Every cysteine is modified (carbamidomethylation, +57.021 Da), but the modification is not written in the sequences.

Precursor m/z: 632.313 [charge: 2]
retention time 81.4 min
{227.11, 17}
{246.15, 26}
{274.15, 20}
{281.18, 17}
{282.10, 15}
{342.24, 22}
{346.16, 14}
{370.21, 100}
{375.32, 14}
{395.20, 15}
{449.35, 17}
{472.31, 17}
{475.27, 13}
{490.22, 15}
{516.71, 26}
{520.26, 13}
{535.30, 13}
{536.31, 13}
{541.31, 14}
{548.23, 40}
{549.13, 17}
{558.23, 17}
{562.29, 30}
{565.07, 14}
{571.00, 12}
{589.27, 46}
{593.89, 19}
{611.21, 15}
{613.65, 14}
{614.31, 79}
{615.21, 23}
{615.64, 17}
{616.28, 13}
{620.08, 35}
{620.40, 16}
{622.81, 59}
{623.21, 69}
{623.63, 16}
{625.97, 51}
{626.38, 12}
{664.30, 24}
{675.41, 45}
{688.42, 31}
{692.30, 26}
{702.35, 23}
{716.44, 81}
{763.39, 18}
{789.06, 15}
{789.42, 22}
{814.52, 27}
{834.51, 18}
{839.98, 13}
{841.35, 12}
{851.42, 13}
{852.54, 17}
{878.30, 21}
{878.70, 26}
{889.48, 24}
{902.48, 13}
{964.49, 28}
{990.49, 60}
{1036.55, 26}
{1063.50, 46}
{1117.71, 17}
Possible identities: {"CITDVLSGAEAK": 0.99}
Explained intensity: 25% | Cleavages seen: 6 of 11 | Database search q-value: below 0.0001 | Organism: Prymnesium parvum | Residues whose order the peaks leave open: C1-I2, G8-K12
Assignments:
* 246.15 = a2
* 274.15 = b2
* 375.32 = b3
* 475.27 = y5
* 490.22 = b4
* 562.29 = y6
* 589.27 = b5
* 623.21 = prec-H2O^2+
* 675.41 = y7
* 702.35 = b6
* 789.42 = b7
* 889.48 = y9
* 990.49 = y10

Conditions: Organism(s): Prymnesium parvum. The sample: strain: 12B1; material: lyophilized cell pellet; extract: tryptic peptides (urea/SDS lysate). The protease used was trypsin. MS instrument: Orbitrap Fusion | fragmentation: CID. Fragments were measured at unit resolution, so match them within 0.5 m/z.